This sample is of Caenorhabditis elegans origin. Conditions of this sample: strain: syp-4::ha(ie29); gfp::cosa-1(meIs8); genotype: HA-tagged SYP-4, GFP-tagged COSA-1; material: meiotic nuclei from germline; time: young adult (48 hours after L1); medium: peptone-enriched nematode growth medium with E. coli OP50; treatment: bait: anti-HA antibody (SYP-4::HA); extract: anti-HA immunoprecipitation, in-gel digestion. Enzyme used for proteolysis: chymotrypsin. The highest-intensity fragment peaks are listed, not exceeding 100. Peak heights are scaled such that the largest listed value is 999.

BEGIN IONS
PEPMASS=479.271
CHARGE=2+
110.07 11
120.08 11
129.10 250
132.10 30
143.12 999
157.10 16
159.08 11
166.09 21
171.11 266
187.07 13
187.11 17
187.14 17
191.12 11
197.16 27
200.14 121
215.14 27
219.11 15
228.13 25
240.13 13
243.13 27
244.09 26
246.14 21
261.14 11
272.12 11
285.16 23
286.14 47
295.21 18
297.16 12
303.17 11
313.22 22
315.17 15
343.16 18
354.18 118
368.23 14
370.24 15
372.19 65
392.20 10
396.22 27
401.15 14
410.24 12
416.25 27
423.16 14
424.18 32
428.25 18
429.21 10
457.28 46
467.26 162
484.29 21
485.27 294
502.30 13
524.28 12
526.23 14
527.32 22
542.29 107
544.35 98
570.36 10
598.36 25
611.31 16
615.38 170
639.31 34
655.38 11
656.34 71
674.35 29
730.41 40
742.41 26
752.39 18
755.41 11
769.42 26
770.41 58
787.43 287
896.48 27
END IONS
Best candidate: AVGDAKLGNL [99%]
Mods: none
Calculated mass: 956.5291 Da
Backbone bonds with an ion: 8 of 9
Measured neutral mass: 956.527 Da
Order not fixed by the main ion series: A1-V2
Ion assignments:
129.10  VG-CO internal
132.10  y1
143.12  a2
157.10  VG internal
159.08  DA-CO internal
171.11  b2
187.07  DA internal
200.14  a3
228.13  b3
244.09  GDA internal
246.14  y2
272.12  VGD internal
285.16  y3-H2O
286.14  y3-NH3
303.17  y3
313.22  AKL internal
315.17  a4
343.16  b4
370.24  AKLG internal
372.19  GDAK internal
416.25  y4
428.25  DAKL internal
524.28  b6-H2O
527.32  y5-NH3
542.29  b6
544.35  y5
598.36  y6-NH3
615.38  y6
655.38  b7
730.41  y7
769.42  y8-H2O
770.41  y8-NH3
787.43  y8